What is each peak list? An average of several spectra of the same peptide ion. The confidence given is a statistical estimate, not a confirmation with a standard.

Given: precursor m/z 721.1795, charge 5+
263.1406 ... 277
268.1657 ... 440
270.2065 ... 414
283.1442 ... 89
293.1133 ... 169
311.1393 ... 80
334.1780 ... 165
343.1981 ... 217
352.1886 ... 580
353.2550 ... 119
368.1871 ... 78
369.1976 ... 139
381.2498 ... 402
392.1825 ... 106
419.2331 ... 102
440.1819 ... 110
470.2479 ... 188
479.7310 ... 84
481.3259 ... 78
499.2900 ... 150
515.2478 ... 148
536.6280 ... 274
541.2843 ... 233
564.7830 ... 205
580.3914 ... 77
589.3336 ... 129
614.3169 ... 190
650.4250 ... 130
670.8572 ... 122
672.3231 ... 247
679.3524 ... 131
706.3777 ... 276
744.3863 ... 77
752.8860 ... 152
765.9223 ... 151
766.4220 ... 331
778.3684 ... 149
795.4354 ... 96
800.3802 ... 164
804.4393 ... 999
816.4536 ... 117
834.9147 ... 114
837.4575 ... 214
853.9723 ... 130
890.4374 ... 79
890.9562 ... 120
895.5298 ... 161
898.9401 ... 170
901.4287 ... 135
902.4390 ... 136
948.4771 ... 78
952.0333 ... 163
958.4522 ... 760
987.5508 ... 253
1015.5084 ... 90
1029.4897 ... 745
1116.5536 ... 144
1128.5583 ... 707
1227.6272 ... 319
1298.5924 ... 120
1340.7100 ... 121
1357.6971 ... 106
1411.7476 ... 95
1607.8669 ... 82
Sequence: GAITGVDTSKEGLQFYEVVPVALVVAGTQMATGHR - high
PTMs: none; Chemical formula: C159H257N43O50S; Backbone bonds with an ion: 21 of 34; Taxon: Escherichia coli
Annotated peaks: 268.17: internal-PVA, 283.14: internal-FY-CO, 293.11: internal-YE, 311.14: internal-FY, 343.20: b4, 369.20: y3, 381.25: internal-PVAL, 392.18: y7-NH3^2, 440.18: internal-FYE, 470.25: y4, 479.73: y9^2, 499.29: b6, 515.25: y10^2, 536.63: y16^3, 541.28: y5, 564.78: y11^2, 614.32: b7, 670.86: y13^2, 672.32: y6, 679.35: b14^2, 706.38: y14^2, 752.89: b15^2, 795.44: y16-H2O^2, 800.38: y7, 804.44: y16^2, 853.97: y17^2, 898.94: b17^2, 901.43: y8, 902.44: y8 iso1, 948.48: b18^2, 958.45: y9, 1029.49: y10, 1116.55: b12, 1128.56: y11, 1227.63: y12, 1340.71: y13, 1357.70: b14, 1411.75: y14, 1607.87: y16

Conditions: The sample material stems from Escherichia coli. The peptide ions were fragmented by HCD.